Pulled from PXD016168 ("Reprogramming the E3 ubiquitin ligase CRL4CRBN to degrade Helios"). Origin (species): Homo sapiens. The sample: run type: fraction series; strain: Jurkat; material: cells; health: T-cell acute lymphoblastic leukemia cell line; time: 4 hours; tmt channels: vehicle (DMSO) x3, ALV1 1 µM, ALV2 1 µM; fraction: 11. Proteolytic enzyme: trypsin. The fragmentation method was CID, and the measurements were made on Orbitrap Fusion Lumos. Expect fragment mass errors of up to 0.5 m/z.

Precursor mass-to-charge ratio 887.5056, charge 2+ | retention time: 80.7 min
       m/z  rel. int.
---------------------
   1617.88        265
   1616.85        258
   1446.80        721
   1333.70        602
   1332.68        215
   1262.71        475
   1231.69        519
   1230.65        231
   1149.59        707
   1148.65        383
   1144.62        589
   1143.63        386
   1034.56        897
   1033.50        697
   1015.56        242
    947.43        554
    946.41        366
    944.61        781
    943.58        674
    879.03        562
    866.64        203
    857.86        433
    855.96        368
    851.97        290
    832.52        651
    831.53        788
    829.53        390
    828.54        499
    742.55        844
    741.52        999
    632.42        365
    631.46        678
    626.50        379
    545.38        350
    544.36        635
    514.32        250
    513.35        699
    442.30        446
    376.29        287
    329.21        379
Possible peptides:
  (+229.16)-VIAIDSDAESPAK(+229.16) - 99%
PTMs: a TMT 6/10/11-plex tag on the N-terminus and a TMT 6/10/11-plex tag on K13; Formula: C72[13C]8H134N16[15N]2O26; Calculated monoisotopic mass: 1772.9926 Da; Precursor mass error: +2.3 ppm; Explained intensity: 48%; Cleavages seen: 10 of 12; Species: Homo sapiens; Observed mass: 1772.997 Da; Stretches of unproven order: A8-E9, P11-A12
Ion assignments: b1 = 329.21, y1 = 376.29, b2 = 442.30, b3 = 513.35, b3 isotope = 514.32, y3 = 544.36, b4 = 626.50, y4 = 631.46, y4 isotope = 632.42, b5 = 741.52, b6 = 828.54, y6 = 831.53, b7 = 943.58, y7 = 946.41, y8-H2O = 1015.56, y8 = 1033.50, b9 = 1143.63, y9 = 1148.65, b10 = 1230.65, y11 = 1332.68